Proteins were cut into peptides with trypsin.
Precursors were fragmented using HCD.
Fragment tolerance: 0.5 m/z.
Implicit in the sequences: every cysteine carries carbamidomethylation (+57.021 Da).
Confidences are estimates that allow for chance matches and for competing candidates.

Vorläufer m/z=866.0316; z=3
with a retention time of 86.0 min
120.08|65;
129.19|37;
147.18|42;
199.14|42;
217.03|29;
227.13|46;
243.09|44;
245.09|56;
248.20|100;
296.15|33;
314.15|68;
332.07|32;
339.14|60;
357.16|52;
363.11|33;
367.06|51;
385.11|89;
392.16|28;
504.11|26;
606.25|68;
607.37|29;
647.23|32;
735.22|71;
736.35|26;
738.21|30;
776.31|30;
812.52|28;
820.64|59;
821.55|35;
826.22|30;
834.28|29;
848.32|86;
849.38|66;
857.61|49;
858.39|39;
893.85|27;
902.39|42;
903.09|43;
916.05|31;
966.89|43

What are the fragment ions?
147.18,y1 +K
248.20,y2 +T
363.11,y3 +D
606.25,y5 +NE
735.22,y6 +E
848.32,y7 +L
820.64,y13^2
902.39,y14^2 +Y
966.89,y15^2 +E
245.09,b2 +ED
332.07,b3 +S
217.03,a2
120.08,immonium F
607.37,y5 13C
736.35,y6 13C

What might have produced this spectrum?
EDSAFDEYCNKNQFLENEDTK
ID confidence: very high

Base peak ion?
Ion y2 is the peak at m/z 248.20: the last 2 residues (TK), charge 1+.

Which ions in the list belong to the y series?
y1, y2, y3, y5, y6, y7, y13, y14 and y15.